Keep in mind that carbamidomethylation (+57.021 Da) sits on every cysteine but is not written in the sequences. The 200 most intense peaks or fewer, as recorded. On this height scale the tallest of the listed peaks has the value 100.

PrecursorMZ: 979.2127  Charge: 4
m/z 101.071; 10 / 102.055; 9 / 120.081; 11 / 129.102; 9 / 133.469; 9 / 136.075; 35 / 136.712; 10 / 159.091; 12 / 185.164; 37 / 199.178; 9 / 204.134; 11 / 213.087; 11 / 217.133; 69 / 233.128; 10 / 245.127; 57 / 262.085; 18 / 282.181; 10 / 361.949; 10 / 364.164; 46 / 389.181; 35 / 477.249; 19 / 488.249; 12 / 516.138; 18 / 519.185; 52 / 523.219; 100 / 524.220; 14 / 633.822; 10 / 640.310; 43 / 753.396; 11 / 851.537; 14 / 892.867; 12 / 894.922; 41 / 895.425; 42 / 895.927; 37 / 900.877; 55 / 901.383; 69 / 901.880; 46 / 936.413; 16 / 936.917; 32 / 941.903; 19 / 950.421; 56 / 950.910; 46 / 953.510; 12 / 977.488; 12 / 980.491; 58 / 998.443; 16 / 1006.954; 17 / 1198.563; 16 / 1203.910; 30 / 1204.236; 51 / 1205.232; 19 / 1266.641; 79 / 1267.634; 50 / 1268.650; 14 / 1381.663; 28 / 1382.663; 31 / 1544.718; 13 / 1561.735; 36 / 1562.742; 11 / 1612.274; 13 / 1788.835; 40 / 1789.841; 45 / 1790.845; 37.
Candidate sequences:
1. NM[Oxidation]QEPIALHEM[Oxidation]DTSNGVLLPFYDPDTSIIYLCGK (90%)
PTMs: oxidation on M2 and oxidation on M11 | Formula: C172H265N41O57S3 | Theoretical neutral mass: 3912.8260 Da | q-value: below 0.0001 | Source protein: Coronin-1C (Coro1c, Q9WUM4) | Position in protein: 252-285 | Neutral mass: 3912.822 Da
Peaks accounted for: 101.071 imm Q, 102.055 imm E, 120.081 imm F, 129.102 y1-18, 136.075 imm Y, 204.134 y2, 213.087 DP internal, 217.133 PF-28 internal, 245.127 PF internal, 262.085 b2, 282.181 PIA internal, 364.164 y3, 477.249 y4, 519.185 b4, 523.219 PFYD internal, 524.220 PFYD internal isotope, 633.822 y11^2, 640.310 y5, 753.396 y6, 894.922 y15^2, 895.425 y15^2 isotope, 895.927 y15^2 2nd isotope, 900.877 b16^2, 901.383 b16^2 isotope, 901.880 b16^2 2nd isotope, 941.903 b17-17^2, 950.421 b17^2, 953.510 y8, 998.443 b18-17^2, 1006.954 b18^2, 1266.641 y11, 1267.634 y11 isotope, 1381.663 y12, 1382.663 y12 isotope, 1544.718 y13, 1788.835 y15, 1789.841 y15 isotope, 1790.845 y15 2nd isotope

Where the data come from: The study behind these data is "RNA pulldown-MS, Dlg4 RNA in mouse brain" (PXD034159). The sample was sourced from Mus musculus. Sample conditions: material: brain lysate; extract: RNA pulldown eluate (biotin elution). Protease: trypsin. Tandem mass spectra were obtained on Q Exactive HF.